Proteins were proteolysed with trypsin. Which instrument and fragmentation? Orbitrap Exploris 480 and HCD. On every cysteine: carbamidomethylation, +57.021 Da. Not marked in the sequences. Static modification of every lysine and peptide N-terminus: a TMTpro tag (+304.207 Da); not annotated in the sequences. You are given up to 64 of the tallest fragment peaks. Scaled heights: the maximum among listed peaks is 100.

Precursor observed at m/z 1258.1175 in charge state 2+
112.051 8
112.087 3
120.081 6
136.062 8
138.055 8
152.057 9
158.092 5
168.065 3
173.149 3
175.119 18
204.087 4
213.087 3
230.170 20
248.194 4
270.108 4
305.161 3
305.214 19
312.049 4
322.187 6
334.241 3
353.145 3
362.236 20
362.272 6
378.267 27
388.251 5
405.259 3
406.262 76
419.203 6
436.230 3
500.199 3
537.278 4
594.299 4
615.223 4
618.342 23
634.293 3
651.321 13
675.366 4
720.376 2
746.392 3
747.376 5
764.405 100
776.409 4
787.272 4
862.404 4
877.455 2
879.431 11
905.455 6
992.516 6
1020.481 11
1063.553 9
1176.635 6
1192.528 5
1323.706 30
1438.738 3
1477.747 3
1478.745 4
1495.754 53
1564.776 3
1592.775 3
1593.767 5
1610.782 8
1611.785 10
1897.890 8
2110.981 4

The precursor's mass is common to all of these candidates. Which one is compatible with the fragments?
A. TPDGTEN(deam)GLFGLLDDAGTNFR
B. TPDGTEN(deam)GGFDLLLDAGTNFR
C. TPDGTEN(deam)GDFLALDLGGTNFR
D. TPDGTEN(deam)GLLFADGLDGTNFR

C

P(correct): 99%
Identified fragments:
ion	m/z
imm R-17	112.087
imm F	120.081
y1-17	158.092
y1	175.119
internal-PD	213.087
internal-PDG	270.108
y2-17	305.161
intact tag	305.214
y2	322.187
a1	378.267
b1	406.262
y3-17	419.203
y3	436.230
internal-PDGTE	500.199
y4	537.278
y5	594.299
internal-PDGTEN(deam)	615.223
b3	618.342
y6-17	634.293
y6	651.321
b4	675.366
y7-18	746.392
y7-17	747.376
y7	764.405
b5	776.409
y8-17	862.404
a6	877.455
y8	879.431
b6	905.455
y9	992.516
b7	1020.481
y10	1063.553
y11	1176.635
b9	1192.528
y12	1323.706
y13	1438.738
y14-18	1477.747
y14-18 iso1	1478.745
y14	1495.754
y15-18	1592.775
y15-17	1593.767
y15	1610.782
y15 iso1	1611.785
y18	1897.890